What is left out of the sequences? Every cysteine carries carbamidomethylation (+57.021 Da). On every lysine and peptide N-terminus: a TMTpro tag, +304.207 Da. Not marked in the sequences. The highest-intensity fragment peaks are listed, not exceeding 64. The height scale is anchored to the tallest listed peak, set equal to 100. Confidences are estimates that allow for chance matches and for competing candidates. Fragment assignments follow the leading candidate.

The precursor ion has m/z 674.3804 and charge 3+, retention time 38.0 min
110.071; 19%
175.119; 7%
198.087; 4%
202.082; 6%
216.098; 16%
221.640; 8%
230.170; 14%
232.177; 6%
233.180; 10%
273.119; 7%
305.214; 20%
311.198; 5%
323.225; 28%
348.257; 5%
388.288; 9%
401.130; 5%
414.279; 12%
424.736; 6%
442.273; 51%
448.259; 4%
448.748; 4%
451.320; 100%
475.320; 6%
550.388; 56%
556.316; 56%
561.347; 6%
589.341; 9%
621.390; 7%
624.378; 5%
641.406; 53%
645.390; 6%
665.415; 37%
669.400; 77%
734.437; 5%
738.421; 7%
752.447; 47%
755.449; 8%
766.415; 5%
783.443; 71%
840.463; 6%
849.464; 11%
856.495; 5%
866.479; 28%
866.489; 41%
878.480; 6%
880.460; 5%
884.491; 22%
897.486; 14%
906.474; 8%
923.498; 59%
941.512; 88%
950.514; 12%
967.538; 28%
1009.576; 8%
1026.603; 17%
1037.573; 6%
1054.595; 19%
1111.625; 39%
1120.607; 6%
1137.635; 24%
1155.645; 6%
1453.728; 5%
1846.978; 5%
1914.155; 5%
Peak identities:
y1	451.320
b6	941.512
b3	669.400
b4	783.443
b6-H2O	923.498
b2	556.316
y2	550.388
a3	641.406
b1	442.273
y4	752.447
y5	866.489
y3	665.415
y6	967.538
b5-H2O	866.479
y8	1137.635
b5	884.491
intact tag	305.214
imm H	110.071
b7	1054.595
a7	1026.603
internal NT	216.098
a1	414.279
y6-NH3	950.514
y5-NH3	849.464
a4	755.449
b1²⁺	221.640
internal NTG	273.119
b8	1155.645
internal NS	202.082
b7-NH3	1037.573
y8-NH3	1120.607
b4-NH3	766.415
a5	856.495
b11-H2O	1453.728
y4-H2O	734.437
internal NT-H2O	198.087
Likeliest peptide: HNINTGLTNSDVK [99%]
Mods: only the fixed ones; Theoretical neutral mass: 2020.1198 Da; Mass error: -0.2 ppm; Share of listed intensity explained: 81%; Precursor neutral mass: 2020.119 Da; Order not shown by the fragments: none

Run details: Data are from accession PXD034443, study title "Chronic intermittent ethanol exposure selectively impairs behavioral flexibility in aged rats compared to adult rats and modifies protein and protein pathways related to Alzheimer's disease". The sample is from Rattus norvegicus. Experimental condition: material: hippocampus; time: aged (70 weeks old at start); tmt mix: ethanol gavage and water gavage rats; fraction: 3. Digest: trypsin. Mass spectrometer: Q Exactive HF.